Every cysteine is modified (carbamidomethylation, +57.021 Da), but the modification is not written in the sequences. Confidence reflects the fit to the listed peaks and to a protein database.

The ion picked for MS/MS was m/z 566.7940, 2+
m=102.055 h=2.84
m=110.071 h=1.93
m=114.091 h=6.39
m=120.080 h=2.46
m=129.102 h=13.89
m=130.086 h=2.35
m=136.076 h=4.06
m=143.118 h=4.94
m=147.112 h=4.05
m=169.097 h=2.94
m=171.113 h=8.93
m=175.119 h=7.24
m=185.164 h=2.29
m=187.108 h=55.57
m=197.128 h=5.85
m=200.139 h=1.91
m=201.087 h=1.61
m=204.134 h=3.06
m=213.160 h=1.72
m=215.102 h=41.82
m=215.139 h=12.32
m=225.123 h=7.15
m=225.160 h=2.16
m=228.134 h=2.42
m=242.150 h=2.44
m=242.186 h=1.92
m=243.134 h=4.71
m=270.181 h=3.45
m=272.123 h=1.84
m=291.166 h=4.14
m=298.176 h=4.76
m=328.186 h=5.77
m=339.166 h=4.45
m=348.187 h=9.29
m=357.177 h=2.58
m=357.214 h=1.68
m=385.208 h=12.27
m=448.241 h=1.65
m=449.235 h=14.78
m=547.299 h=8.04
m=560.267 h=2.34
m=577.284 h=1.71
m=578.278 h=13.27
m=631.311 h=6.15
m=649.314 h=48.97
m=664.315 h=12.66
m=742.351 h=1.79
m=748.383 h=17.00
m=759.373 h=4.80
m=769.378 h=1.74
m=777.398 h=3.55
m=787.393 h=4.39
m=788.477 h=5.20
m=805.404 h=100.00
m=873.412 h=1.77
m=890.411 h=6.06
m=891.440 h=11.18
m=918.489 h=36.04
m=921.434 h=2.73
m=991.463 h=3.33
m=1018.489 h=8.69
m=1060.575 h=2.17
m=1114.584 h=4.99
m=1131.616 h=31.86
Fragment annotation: 147.11: y_1 +K, 204.13: y_2 +G, 291.17: y_3 +S, 348.19: y_4 +G, 449.24: y_5 +T, 578.28: y_6 +E, 649.31: y_7 +A, 748.38: y_8 +V, 805.40: y_9 +G, 918.49: y_10 +I, 215.10: b_2 +DV, 328.19: b_3 +I, 385.21: b_4 +G, 129.10: y_1-H2O, 130.09: y_1-NH3, 560.27: y_6-H2O, 787.39: y_9-H2O, 187.11: a_2, 357.21: a_4, 143.12: int IG-CO, 171.11: int IG, 185.16: int VI-CO, 201.09: int AE, 213.16: int VI, 228.13: int GVA, 270.18: int VIG, 357.18: int GVAE, 102.06: immonium E
Best candidate: DVIGVAETGSGK
Conf.: 99%
Modifications: none
Molecular formula: C47H81N13O19
Monoisotopic mass: 1131.5772 Da
Mass error: -3.3 ppm
Backbone bonds with an ion: 10 of 11
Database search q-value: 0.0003
Order taken from the database: D1-V2

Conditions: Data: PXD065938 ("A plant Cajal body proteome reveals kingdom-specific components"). The sample is from Nicotiana benthamiana. Experimental condition: material: leaf nuclear fractions and isolated Cajal bodies; extract: fluorescence-activated sorted nuclei and particles, crosslink reversed; method: label-free, Orbitrap Exploris 480, top20 HCD; pooled peak list. Digestion enzyme: trypsin. These are deconvoluted peaks, so an ion of higher charge, the precursor included, can appear at its 1+ m/z.